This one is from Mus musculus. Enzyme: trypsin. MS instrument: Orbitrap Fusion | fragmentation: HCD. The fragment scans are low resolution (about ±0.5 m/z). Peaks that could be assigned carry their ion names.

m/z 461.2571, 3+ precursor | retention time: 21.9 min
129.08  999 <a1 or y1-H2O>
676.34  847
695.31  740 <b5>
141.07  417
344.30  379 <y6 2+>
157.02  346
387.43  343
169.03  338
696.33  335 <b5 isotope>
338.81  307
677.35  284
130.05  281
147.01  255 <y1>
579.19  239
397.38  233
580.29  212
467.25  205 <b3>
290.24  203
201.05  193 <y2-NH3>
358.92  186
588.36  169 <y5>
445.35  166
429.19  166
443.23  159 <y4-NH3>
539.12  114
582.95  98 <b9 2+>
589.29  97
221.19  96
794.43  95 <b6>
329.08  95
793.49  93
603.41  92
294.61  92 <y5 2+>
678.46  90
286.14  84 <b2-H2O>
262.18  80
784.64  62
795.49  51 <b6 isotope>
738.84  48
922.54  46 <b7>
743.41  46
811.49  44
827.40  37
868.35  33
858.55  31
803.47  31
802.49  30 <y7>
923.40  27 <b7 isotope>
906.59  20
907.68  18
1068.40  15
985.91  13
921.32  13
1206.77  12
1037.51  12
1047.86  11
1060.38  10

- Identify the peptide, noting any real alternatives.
  RFYLDVKQNAK (confidence 0.99)

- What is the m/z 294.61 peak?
  Ion y5 2+ is the peak at m/z 294.61: the last 5 residues (KQNAK), charge 2+.

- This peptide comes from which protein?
  Transcriptional regulator protein Pur-beta (Purb, O35295), residues 57 to 67; it is shared, with other genes numbering 1.

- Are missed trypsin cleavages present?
  Yes, 2: after R1 and K7.